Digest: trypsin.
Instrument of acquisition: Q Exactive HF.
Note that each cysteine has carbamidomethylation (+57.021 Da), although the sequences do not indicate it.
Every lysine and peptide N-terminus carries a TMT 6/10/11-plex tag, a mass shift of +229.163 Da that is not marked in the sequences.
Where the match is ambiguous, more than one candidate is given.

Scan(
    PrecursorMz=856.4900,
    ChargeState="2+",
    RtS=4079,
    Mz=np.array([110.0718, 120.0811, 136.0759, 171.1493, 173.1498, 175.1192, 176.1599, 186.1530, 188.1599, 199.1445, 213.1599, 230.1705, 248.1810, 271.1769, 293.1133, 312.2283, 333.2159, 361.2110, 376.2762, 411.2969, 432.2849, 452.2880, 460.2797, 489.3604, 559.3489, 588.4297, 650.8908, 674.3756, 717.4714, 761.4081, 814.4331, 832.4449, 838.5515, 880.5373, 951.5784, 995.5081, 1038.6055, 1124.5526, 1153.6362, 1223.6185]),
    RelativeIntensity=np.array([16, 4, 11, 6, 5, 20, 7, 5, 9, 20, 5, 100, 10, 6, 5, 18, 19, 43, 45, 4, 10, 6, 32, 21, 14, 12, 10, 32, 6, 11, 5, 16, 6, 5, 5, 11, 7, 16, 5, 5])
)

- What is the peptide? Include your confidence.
  MVVDSAYEVIK, probability 0.99

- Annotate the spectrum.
  intact tag (230.1705) | y1 (376.2762) | b1 (361.2110) | b2 (460.2797) | b4 (674.3756) | y2 (489.3604) | int. VV (199.1445) | a1 (333.2159) | b8 (1124.5526) | b6 (832.4449) | b3 (559.3489) | y3 (588.4297) | b5 (761.4081) | imm(Y) (136.0759) | b7 (995.5081) | a2 (432.2849) | y7 (1038.6055) | y4 (717.4714) | int. VV-CO (171.1493) | b9 (1223.6185) | y5 (880.5373) | int. YE (293.1133) | y6 (951.5784) | y8 (1153.6362) | int. VI (213.1599) | b6-H2O (814.4331)